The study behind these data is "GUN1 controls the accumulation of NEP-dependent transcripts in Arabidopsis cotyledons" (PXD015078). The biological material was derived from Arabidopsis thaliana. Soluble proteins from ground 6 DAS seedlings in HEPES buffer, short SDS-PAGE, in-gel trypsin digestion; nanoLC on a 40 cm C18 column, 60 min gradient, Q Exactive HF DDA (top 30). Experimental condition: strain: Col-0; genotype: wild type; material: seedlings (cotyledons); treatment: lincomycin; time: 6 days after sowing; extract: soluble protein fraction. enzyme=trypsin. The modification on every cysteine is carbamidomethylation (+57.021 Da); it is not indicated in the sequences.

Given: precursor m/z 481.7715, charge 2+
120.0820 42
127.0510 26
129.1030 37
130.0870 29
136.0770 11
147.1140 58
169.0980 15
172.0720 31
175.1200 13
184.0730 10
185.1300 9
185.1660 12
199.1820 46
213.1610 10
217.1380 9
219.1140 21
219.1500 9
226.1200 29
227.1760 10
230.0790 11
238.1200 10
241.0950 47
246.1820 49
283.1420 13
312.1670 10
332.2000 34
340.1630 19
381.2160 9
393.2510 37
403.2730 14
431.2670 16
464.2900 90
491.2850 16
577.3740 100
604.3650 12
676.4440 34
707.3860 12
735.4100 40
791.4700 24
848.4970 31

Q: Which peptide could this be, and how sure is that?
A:
#1 GGGS[+27.9949]VIAFVK, very likely

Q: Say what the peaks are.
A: 120.0820 [immonium F], 129.1030 [y1-18], 130.0870 [y1-17], 147.1140 [y1], 172.0720 [b3], 185.1300 [IA internal], 185.1660 [VI-28 internal], 213.1610 [VI internal], 219.1140 [AF internal], 230.0790 [GGS[+27.9949] internal], 246.1820 [y2], 332.2000 [IAF internal], 393.2510 [y3], 431.2670 [VIAF internal], 464.2900 [y4], 577.3740 [y5], 676.4440 [y6], 791.4700 [y7], 848.4970 [y8]